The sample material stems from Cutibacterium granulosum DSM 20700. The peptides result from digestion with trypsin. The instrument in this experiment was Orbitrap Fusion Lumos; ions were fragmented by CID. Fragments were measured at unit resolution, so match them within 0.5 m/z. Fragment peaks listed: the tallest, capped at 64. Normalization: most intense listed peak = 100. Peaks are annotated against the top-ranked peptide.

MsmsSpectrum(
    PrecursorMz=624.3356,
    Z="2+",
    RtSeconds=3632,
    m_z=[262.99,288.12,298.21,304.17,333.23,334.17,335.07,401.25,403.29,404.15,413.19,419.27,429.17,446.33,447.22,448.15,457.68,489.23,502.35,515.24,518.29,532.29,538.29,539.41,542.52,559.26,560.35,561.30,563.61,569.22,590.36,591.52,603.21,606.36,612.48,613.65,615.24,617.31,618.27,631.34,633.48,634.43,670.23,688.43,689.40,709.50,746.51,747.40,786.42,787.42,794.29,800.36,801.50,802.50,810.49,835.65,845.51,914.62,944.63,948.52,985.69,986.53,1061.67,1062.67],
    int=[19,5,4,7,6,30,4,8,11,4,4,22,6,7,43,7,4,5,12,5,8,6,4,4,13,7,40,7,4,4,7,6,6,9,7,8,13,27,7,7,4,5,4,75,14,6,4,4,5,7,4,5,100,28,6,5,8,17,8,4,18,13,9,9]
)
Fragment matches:
304.17: y2
403.29: y3
502.35: y4
617.31: y5
688.43: y6
801.50: y7
401.25: y7++
914.62: y8
985.69: y9
334.17: b3
447.22: b4
560.35: b5
631.34: b6
746.51: b7
845.51: b8
944.63: b9
429.17: b4-H2O
419.27: a4
615.24: prec-H2O++
404.15: y3 isotope
448.15: b4 isotope
561.30: b5 isotope
618.27: y5 isotope
689.40: y6 isotope
802.50: y7 isotope
986.53: y9 isotope
Rank 1: FDAIIADVVER
Reliability: almost certain
Backbone bonds with an ion: 8 of 10; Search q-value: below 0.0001; Measured neutral mass: 1246.657 Da